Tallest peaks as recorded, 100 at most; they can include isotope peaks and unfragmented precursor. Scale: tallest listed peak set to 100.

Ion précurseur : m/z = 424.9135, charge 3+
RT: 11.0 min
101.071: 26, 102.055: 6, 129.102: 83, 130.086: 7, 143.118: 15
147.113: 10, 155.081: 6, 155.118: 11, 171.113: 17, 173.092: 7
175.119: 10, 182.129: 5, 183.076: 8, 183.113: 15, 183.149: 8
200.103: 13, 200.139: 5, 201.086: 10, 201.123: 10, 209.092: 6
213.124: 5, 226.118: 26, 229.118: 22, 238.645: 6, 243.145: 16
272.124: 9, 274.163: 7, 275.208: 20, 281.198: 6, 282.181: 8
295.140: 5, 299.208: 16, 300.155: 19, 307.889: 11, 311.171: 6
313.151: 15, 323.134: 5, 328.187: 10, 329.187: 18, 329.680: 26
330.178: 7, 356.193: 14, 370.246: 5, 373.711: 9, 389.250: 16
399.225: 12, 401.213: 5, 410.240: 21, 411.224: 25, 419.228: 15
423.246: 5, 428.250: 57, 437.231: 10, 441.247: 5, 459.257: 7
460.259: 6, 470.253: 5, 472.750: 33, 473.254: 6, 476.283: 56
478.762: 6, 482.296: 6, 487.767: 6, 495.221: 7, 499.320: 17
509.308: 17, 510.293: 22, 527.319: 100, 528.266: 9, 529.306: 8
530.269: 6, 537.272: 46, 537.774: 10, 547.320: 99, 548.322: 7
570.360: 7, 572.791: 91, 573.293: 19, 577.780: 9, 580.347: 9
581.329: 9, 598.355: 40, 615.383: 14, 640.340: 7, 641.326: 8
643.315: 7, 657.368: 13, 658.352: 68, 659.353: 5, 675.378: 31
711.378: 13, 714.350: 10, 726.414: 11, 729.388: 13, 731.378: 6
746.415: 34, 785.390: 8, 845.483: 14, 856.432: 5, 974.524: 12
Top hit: KAVEVAQASNKK
Posterior probability: 0.99
Elemental formula: C54H97N17O18
Monoisotopic mass: 1271.7197 Da
Mass error: -0.8 ppm
Explained intensity: 68%
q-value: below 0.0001
Protein match: Nuclear factor NF3 (TGME49_260440, A0A125YQM3)
Location: 226-237
Protein's organism: Toxoplasma gondii
Observed mass: 1271.719 Da
Stretches of unproven order: K1-A2
Annotated peaks:
147.11 → y1+
275.21 → y2+
389.25 → y3+
476.28 → y4+
238.65 → y4++
547.32 → y5+
274.16 → y5++
675.38 → y6+
746.42 → y7+
373.71 → y7++
845.48 → y8+
423.25 → y8++
974.52 → y9+
487.77 → y9++
200.14 → b2+
299.21 → b3+
428.25 → b4+
527.32 → b5+
598.36 → b6+
726.41 → b7+
399.23 → b8++
129.10 → y1-H2O+
130.09 → y1-NH3+
459.26 → y4-NH3+
529.31 → y5-H2O+
657.37 → y6-H2O+
658.35 → y6-NH3+
329.19 → y6-H2O++
329.68 → y6-NH3++
729.39 → y7-NH3+
478.76 → y9-H2O++
182.13 → b2-H2O+
183.11 → b2-NH3+
281.20 → b3-H2O+
282.18 → b3-NH3+
410.24 → b4-H2O+
411.22 → b4-NH3+
509.31 → b5-H2O+
510.29 → b5-NH3+
580.35 → b6-H2O+
581.33 → b6-NH3+
499.32 → a5+
570.36 → a6+
143.12 → AV-CO internal
171.11 → AV internal
200.10 → AQ internal
201.12 → VE-CO internal
229.12 → VE internal
243.15 → NK internal
300.16 → AVE internal
328.19 → VEV internal
330.18 → SNK internal
401.21 → ASNK internal
101.07 → imm(Q)
102.06 → imm(E)
548.32 → y5+ M+1
659.35 → y6-NH3+ M+1

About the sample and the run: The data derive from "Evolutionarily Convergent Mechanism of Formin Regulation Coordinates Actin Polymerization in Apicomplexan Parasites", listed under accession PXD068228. Species of origin: Toxoplasma gondii ME49. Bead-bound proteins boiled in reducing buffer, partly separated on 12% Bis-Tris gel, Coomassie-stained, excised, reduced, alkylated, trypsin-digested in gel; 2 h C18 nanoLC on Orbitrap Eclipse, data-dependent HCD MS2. Conditions of this sample: strain: ME49; extract: in-gel tryptic digest. The proteins were cleaved with trypsin. Instrument for these spectra: Orbitrap Eclipse.